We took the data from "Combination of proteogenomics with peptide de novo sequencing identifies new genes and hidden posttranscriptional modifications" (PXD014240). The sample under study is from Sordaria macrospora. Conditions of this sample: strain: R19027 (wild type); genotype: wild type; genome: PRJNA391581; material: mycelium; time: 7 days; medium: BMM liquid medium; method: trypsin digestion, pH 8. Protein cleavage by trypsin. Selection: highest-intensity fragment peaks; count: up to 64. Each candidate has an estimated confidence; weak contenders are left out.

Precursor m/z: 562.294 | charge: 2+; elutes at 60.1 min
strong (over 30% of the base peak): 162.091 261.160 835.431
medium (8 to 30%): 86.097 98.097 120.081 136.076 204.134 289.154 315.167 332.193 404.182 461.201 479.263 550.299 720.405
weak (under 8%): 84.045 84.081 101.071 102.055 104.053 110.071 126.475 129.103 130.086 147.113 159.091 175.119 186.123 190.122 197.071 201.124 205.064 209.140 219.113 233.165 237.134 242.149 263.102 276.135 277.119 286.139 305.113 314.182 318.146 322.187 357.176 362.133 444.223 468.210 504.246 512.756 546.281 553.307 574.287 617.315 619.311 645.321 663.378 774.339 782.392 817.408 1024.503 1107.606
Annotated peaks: no assignments
What it could be: unidentified
Precursor neutral mass: 1122.573 Da